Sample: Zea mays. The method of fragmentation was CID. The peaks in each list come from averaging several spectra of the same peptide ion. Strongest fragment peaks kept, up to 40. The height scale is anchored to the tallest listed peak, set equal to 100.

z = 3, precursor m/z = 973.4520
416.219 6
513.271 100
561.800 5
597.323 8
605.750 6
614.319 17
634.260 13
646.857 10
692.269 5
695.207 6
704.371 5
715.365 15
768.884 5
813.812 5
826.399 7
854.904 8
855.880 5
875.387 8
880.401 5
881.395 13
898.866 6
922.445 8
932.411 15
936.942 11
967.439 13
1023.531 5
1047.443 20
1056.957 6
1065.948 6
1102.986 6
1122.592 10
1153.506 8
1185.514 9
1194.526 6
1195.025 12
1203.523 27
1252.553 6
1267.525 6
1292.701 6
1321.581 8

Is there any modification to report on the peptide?
Yes. To report: deamidation on N17 and carbamidomethylation on C19.

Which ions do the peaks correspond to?
  416.219 y4
  513.271 y5
  614.319 y6
  715.365 y7
  875.387 y8
  932.411 y9
  1047.443 y10
  605.750 y11++
  1267.525 y12
  634.260 y12++
  813.812 y15++
  898.866 y17++
  1321.581 y24++
  881.395 y24+++
  1023.531 b8
  1122.592 b9
  561.800 b9++
  597.323 b10++
  1292.701 b11
  646.857 b11++
  704.371 b12++
  768.884 b13++
  826.399 b14++
  854.904 b15++
  1203.523 b21++
  1194.526 b21-H2O++
  1195.025 b21-NH3++
  967.439 prec-H2O+++

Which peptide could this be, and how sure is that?
#1 YIPWIHNVVAVDEDGYN[Deamidated]GC[Carbamidomethyl]TTPPGSR (very strong)